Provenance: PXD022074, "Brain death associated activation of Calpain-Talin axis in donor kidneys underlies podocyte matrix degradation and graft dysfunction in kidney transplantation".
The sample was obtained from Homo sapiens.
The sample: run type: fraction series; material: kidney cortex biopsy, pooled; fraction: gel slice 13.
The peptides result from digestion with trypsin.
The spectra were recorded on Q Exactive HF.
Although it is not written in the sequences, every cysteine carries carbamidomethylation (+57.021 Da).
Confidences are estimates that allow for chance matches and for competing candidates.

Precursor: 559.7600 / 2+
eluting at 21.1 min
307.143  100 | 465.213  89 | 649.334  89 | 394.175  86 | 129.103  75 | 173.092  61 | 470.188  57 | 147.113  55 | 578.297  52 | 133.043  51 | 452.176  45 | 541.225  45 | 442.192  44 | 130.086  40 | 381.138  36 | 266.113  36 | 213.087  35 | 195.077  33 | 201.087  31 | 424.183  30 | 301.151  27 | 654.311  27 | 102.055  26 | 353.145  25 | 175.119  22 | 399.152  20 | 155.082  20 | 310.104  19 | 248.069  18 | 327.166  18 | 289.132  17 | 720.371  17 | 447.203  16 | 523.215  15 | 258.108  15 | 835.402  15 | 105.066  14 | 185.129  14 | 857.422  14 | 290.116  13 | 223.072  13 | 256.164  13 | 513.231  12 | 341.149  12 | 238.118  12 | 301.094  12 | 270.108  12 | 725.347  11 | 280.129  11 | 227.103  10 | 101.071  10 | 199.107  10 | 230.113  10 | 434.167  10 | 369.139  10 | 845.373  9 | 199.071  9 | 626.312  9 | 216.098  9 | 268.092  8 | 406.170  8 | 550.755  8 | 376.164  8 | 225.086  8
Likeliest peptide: QESPSVPSCK
Reliability: more likely than not, 75%
Also possible: GLHCSAVSCK, less likely, 10%
Different peptides fit this precursor.
Observed mass: 1117.505 Da
Peak identities, assuming the first:
307.143  100 (y2) | 465.213  89 (?) | 649.334  89 (?) | 394.175  86 (y3) | 129.103  75 (y1-H2O) | 173.092  61 (?) | 470.188  57 (?) | 147.113  55 (y1) | 578.297  52 (?) | 133.043  51 (imm(C(cam))) | 452.176  45 (?) | 541.225  45 (?) | 442.192  44 (b4) | 130.086  40 (y1-NH3) | 381.138  36 (?) | 266.113  36 (?) | 213.087  35 (?) | 195.077  33 (?) | 201.087  31 (?) | 424.183  30 (b4-H2O) | 301.151  27 (?) | 654.311  27 (?) | 102.055  26 (imm(E)) | 353.145  25 (?) | 175.119  22 (?) | 399.152  20 (?) | 155.082  20 (?) | 310.104  19 (?) | 248.069  18 (?) | 327.166  18 (?) | 289.132  17 (y2-H2O) | 720.371  17 (?) | 447.203  16 (?) | 523.215  15 (?) | 258.108  15 (b2) | 835.402  15 (?) | 105.066  14 (?) | 185.129  14 (?) | 857.422  14 (?) | 290.116  13 (y2-NH3) | 223.072  13 (?) | 256.164  13 (?) | 513.231  12 (?) | 341.149  12 (?) | 238.118  12 (?) | 301.094  12 (?) | 270.108  12 (?) | 725.347  11 (b7) | 280.129  11 (?) | 227.103  10 (?) | 101.071  10 (a1) | 199.107  10 (?) | 230.113  10 (a2) | 434.167  10 (?) | 369.139  10 (?) | 845.373  9 (?) | 199.071  9 (?) | 626.312  9 (?) | 216.098  9 (?) | 268.092  8 (?) | 406.170  8 (?) | 550.755  8 (precursor-H2O^2) | 376.164  8 (y3-H2O) | 225.086  8 (?)